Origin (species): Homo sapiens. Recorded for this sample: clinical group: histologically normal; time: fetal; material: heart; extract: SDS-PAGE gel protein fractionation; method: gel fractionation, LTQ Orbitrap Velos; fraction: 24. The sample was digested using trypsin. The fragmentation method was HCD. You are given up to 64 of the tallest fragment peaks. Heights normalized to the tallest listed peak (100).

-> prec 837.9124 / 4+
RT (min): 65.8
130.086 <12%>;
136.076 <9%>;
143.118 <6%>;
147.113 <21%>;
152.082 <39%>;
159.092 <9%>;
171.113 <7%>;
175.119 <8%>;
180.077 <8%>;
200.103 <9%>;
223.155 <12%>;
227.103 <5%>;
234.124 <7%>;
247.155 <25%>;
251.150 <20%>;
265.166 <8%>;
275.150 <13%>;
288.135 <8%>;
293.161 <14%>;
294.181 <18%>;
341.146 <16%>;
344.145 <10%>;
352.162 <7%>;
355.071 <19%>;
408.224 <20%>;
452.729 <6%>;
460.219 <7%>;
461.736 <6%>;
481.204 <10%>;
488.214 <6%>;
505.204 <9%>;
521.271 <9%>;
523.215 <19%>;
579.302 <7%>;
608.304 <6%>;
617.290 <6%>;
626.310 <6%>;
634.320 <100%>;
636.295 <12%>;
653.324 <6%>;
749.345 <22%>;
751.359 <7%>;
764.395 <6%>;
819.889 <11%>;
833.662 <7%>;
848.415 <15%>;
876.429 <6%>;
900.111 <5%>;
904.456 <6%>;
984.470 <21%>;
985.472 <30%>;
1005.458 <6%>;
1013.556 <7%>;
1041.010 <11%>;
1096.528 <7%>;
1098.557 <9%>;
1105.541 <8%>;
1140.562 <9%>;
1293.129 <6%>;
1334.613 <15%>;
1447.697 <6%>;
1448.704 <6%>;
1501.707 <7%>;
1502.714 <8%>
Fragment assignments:
147.113	y1+ +K
294.181	y2+ +F
408.224	y3+ +N
634.320	y5+ +PE
749.345	y6+ +D
848.415	y7+ +V
985.472	y8+ +H
1098.557	y9+ +L
1501.707	y12+ +C[+57.0215]DK
751.359	y12++
819.889	y13++ +H
876.429	y14++ +L
984.470	y16++ +SE
1041.010	y17++ +L
1293.129	y22++
180.077	b1+ +[+42.0106]-H
293.161	b2+ +L
523.215	b4+ +DD
636.295	b5+ +L
764.395	b6+ +K
461.736	b8++ +GT
1140.562	b10+ +FA
130.086	y1-NH3+
617.290	y5-NH3+
1096.528	y18-NH3++
275.150	b2-H2O+
505.204	b4-H2O+
904.456	b8-H2O+
452.729	b8-H2O++
626.310	b11-NH3++
152.082	a1+
265.166	a2+
608.304	a5+
833.662	precursor-NH3++++
200.103	int(AQ)
223.155	int(LH-CO)
227.103	int(PE)
251.150	int(LH)
341.146	int(PEN)
344.145	int(LDD)
352.162	int(HVD)
488.214	int(PENF)
1502.714	y12+ M+1
Suggested sequence: [+42.0106]-HLDDLKGTFAQLSELHC[+57.0215]DKLHVDPENFK
Reliability: 0.99
PTMs: acetylation on the N-terminus and carbamidomethylation on C17
Chemical formula: C148H226N40O47S
Calculated monoisotopic mass: 3347.6245 Da
Precursor mass error: -1.2 ppm
Bonds covered: 20 of 27
Neutral mass: 3347.620 Da